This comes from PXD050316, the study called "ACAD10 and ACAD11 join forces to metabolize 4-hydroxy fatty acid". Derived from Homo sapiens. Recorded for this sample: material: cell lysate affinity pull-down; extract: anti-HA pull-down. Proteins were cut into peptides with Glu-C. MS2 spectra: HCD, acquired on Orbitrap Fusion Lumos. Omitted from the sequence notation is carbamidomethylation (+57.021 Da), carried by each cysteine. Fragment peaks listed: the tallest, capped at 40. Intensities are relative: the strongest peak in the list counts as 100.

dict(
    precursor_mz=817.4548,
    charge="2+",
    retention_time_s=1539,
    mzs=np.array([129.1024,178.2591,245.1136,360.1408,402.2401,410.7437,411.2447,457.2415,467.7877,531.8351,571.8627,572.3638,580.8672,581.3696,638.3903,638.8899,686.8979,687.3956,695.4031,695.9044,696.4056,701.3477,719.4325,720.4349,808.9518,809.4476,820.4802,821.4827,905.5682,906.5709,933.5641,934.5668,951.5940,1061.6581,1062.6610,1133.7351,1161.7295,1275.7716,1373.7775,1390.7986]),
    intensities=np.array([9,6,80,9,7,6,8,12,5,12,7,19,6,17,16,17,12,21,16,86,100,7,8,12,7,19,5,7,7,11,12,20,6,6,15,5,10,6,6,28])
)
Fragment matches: 245.1136 y2 +PE | 360.1408 y3 +D | 701.3477 y6 +KVN | 719.4325 b7 | 820.4802 b8 +T | 410.7437 b8++ | 933.5641 b9 +I | 1061.6581 b10 +K | 580.8672 b11++ +V | 695.4031 b13++ +ND | 571.8627 b11-H2O++ | 905.5682 a9 | 457.2415 int(KVND)
Best match: AARLGIHTIKVNDPE
Confidence: near certain, 99%
Mods: none | Intensity explained: 27% | Backbone bonds with an ion: 7 of 14 | Taxon: Homo sapiens